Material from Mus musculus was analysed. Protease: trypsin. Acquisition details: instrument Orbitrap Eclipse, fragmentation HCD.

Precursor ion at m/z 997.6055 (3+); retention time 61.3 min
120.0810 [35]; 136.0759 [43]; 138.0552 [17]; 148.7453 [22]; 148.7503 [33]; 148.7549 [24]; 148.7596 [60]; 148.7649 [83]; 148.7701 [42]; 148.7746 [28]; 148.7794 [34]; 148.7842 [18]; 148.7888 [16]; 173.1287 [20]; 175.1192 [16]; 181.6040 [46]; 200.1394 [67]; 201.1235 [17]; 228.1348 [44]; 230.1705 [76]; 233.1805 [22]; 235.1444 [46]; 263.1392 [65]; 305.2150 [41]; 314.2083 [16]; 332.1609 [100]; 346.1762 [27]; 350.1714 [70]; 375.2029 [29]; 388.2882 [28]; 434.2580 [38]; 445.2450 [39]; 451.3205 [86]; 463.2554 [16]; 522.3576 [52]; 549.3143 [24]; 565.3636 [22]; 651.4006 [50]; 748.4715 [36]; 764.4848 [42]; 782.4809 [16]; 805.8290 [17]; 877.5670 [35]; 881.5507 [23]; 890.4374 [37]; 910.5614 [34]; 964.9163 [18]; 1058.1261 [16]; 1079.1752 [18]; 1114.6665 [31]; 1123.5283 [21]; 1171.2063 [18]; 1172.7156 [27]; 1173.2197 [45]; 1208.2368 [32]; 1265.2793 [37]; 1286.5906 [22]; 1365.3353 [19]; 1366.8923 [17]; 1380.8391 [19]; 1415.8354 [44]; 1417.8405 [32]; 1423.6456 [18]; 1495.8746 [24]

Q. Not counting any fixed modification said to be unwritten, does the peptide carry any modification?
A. The answer is yes: a TMTpro tag on K10, a TMTpro tag on K14 and a TMTpro tag on K19.

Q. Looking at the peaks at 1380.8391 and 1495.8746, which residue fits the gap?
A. The observed gap, 115.0355, agrees with the residue mass of aspartate (D), 115.0269.

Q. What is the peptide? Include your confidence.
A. VYSILASTLK[TMTpro]DEGK[TMTpro]LLEAK[TMTpro]
Chance of being right: 99%

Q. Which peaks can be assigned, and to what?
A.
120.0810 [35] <?>; 136.0759 [43] <imm. Y>; 138.0552 [17] <?>; 148.7453 [22] <?>; 148.7503 [33] <?>; 148.7549 [24] <?>; 148.7596 [60] <?>; 148.7649 [83] <?>; 148.7701 [42] <?>; 148.7746 [28] <?>; 148.7794 [34] <?>; 148.7842 [18] <?>; 148.7888 [16] <?>; 173.1287 [20] <?>; 175.1192 [16] <?>; 181.6040 [46] <?>; 200.1394 [67] <?>; 201.1235 [17] <?>; 228.1348 [44] <?>; 230.1705 [76] <?>; 233.1805 [22] <?>; 235.1444 [46] <a(2)>; 263.1392 [65] <b(2)>; 305.2150 [41] <intact tag>; 314.2083 [16] <int(SIL)>; 332.1609 [100] <b(3)-H2O>; 346.1762 [27] <?>; 350.1714 [70] <b(3)>; 375.2029 [29] <?>; 388.2882 [28] <?>; 434.2580 [38] <?>; 445.2450 [39] <b(4)-H2O>; 451.3205 [86] <y(1)>; 463.2554 [16] <b(4)>; 522.3576 [52] <y(2)>; 549.3143 [24] <?>; 565.3636 [22] <?>; 651.4006 [50] <y(3)>; 748.4715 [36] <y(8)++>; 764.4848 [42] <y(4)>; 782.4809 [16] <?>; 805.8290 [17] <?>; 877.5670 [35] <y(5)>; 881.5507 [23] <?>; 890.4374 [37] <?>; 910.5614 [34] <?>; 964.9163 [18] <?>; 1058.1261 [16] <?>; 1079.1752 [18] <?>; 1114.6665 [31] <?>; 1123.5283 [21] <?>; 1171.2063 [18] <?>; 1172.7156 [27] <y(13)++>; 1173.2197 [45] <y(13)++ isotope>; 1208.2368 [32] <y(14)++>; 1265.2793 [37] <?>; 1286.5906 [22] <?>; 1365.3353 [19] <?>; 1366.8923 [17] <y(7)>; 1380.8391 [19] <b(10)>; 1415.8354 [44] <?>; 1417.8405 [32] <?>; 1423.6456 [18] <?>; 1495.8746 [24] <b(11)>

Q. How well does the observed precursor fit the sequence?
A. The expected m/z is 997.6034, making the error +2.1 ppm.

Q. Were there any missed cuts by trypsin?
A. The missed-cleavage count is 2, with no cut after K10 and K14.

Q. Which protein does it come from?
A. WD repeat-containing protein 1 (Wdr1, O88342), residues 471 to 489.

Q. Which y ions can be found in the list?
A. y1, y2, y3, y4, y5, y7, y8, y13 and y14.